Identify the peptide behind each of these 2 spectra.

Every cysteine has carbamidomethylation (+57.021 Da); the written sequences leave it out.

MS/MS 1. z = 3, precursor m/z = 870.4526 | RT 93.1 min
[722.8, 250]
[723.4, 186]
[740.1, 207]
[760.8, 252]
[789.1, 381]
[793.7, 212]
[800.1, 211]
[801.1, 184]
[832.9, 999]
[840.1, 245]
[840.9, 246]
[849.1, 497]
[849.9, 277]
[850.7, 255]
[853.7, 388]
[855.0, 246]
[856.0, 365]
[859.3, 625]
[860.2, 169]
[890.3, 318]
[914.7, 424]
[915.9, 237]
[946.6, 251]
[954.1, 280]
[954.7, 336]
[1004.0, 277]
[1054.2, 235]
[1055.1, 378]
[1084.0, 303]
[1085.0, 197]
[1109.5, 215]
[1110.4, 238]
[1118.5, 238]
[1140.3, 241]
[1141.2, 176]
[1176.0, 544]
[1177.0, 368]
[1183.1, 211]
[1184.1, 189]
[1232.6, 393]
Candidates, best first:
* NMEQTVKDLQHRLDEAEQLALK (prob. 99%)
Modifications: none
Chemical formula: C110H185N33O38S
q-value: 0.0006
Fragment assignments: y15^2 (890.3) | y16^2 (954.1) | y17^2 (1004.0) | y18^2 (1054.2) | y19^2 (1118.5) | b14^2 (855.0) | b19^2 (1140.3) | b20^2 (1176.0) | b21^2 (1232.6) | y14^2 or y21^3 (832.9)

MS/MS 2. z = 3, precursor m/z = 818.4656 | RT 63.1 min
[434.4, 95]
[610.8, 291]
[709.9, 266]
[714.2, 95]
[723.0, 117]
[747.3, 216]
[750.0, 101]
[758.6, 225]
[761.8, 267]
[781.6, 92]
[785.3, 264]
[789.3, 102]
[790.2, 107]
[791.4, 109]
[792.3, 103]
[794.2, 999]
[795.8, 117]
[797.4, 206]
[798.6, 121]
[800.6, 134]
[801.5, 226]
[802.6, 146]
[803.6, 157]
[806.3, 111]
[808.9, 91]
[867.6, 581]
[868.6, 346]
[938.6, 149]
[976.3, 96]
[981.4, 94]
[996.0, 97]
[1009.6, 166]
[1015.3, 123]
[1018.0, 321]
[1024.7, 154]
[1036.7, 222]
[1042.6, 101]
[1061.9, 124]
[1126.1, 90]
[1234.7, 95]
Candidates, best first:
* TMKAPPIEPAPTPIAAPVTAPVVGK (prob. 90%)
Modifications: none
Chemical formula: C113H189N27O31S
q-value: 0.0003
Fragment assignments: y9 (867.6) | y9^2 (434.4) | y10 (938.6) | y11 (1009.6) | y13^2 (610.8) | y15^2 (709.9) | b10 (1036.7) | b12 (1234.7) | b14^2 (723.0) | b15^2 (758.6) | b16^2 (794.2) | b23^2 (1126.1) | b14-18^2 (714.2) | b21-18^2 or b21-17^2 (1018.0)

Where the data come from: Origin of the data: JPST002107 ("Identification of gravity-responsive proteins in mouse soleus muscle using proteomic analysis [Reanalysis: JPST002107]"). The sample was taken from Mus musculus. Soleus muscle proteins, apparently split into soluble and insoluble fractions, tryptic digestion, LC-MS/MS data-dependent acquisition on LTQ Orbitrap Elite; Mascot search against UniProt, 1% FDR; label-free quantification in Progenesis. The protein sample was treated with trypsin for digestion. For these measurements the instrument was LTQ Orbitrap Elite and fragmentation was done by CID. Low-resolution MS/MS; allow 0.5 m/z on fragment masses.